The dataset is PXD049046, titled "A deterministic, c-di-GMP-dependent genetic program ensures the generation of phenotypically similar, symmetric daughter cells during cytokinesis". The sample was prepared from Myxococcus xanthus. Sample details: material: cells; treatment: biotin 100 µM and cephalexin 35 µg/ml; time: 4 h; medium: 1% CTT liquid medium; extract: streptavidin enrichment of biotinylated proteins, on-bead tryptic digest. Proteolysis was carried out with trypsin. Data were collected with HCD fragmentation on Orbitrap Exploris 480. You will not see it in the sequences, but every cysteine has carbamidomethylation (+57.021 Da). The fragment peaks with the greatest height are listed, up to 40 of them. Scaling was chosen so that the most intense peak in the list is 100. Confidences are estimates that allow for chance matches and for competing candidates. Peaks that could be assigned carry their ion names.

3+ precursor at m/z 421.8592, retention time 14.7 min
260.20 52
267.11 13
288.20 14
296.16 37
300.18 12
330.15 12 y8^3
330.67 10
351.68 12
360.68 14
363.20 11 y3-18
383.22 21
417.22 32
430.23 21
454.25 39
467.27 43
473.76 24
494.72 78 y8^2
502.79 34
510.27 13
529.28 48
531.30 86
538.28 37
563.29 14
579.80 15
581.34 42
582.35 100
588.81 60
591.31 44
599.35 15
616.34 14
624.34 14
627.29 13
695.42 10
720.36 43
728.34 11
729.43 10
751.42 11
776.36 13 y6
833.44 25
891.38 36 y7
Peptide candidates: {"GAFPDEEHSFK": "90%"}
Mass error: -0.8 ppm
Intensity explained: 13%
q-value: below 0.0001